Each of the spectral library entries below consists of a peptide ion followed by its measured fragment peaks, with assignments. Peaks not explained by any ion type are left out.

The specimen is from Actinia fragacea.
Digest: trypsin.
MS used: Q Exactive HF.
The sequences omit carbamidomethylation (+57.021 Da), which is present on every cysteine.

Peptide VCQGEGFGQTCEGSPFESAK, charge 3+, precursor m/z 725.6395
<pre>
1212.506 | 306 [y11]
1111.468 | 552 [y10]
951.438 | 525 [y9]
933.424 | 307 [y9-H2O]
822.395 | 989 [y8]
765.375 | 223 [y7]
747.367 | 84 [y7-H2O]
678.342 | 999 [y6]
660.334 | 82 [y6-H2O]
631.246 | 227 [b6]
574.225 | 163 [b5]
556.237 | 113 [y10++]
434.223 | 183 [y4]
388.163 | 135 [b3]
374.168 | 226 [internal-PFE]
339.675 | 190 [y6++]
305.180 | 346 [y3]
290.079 | 115 [internal-CE]
289.096 | 212 [internal-CQ]
287.133 | 126 [internal-GQT]
262.085 | 220 [internal-TC]
260.106 | 500 [b2]
232.110 | 83 [a2]
218.149 | 93 [y2]
205.096 | 100 [internal-GF]
187.070 | 88 [internal-GE]
186.086 | 309 [internal-QG]
185.092 | 135 [internal-SP]
177.102 | 104 [internal-GF-CO]
169.060 | 86 [internal-GE-H2O]
147.112 | 225 [y1]
133.042 | 352 [imm. C(cam)]
130.086 | 196 [y1-NH3]
129.102 | 161 [y1-H2O]
120.080 | 602 [imm. F]
102.055 | 89 [imm. E]
101.071 | 236 [imm. Q]
</pre>
Chance of being right: 0.99